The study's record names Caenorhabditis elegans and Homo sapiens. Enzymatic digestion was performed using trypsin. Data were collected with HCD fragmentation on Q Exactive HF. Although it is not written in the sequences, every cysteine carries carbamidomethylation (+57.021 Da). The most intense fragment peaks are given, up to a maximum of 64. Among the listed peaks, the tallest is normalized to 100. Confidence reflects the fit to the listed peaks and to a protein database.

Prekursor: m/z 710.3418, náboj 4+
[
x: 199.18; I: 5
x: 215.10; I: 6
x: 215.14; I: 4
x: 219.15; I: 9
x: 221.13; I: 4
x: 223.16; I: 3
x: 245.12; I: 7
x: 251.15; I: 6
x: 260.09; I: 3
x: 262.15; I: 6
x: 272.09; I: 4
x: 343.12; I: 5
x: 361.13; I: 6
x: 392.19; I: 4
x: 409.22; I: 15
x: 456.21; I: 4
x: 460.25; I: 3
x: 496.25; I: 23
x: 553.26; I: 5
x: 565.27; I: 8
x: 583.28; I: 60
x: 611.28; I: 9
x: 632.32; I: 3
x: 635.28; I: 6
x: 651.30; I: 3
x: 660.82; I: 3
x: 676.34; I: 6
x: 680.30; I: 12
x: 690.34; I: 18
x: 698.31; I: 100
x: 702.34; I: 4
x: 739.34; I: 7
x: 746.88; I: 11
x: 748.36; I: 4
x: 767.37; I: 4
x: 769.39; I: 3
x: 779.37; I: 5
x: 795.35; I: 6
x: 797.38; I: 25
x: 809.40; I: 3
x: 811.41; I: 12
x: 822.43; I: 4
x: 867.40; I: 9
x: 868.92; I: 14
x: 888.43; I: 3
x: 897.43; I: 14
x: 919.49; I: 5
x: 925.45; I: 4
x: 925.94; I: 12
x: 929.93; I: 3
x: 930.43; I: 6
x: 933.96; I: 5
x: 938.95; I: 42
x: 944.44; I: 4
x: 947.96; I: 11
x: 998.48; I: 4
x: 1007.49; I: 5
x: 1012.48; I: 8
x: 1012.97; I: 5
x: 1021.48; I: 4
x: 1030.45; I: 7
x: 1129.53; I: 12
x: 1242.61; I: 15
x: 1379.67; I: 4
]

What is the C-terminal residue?
Arginine, R.

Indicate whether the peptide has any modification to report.
No, there is none to report.

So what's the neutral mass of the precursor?
(m/z − 1.00728) × 4 = 2837.338 Da.

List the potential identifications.
SGDTIHQQYVLHLEDGTFVDSSFSR, near certain, 99%

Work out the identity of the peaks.
215.10: internal VD, 215.14: internal TI, 223.16: internal IH-CO, 245.12: y2-NH3, 251.15: internal IH, 260.09: b3, 262.15: y2, 343.12: b4-H2O, 361.13: b4, 392.19: y3-NH3, 409.22: y3, 456.21: b5-H2O, 496.25: y4, 565.27: b10^2, 583.28: y5, 611.28: b6, 680.30: y6-H2O, 690.34: b12^2, 698.31: y6, 739.34: b7, 746.88: b13^2, 779.37: y7-H2O, 797.38: y7, 811.41: b14^2, 867.40: b8, 868.92: b15^2, 888.43: b16-H2O^2, 897.43: b16^2, 938.95: b17-H2O^2, 944.44: y8, 947.96: b17^2, 1012.48: b18-H2O^2, 1012.97: b18-NH3^2, 1021.48: b18^2, 1030.45: b9, 1129.53: b10, 1242.61: b11, 1379.67: b12

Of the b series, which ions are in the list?
b3, b4, b6, b7, b8, b9, b10, b11, b12, b13, b14, b15, b16, b17 and b18.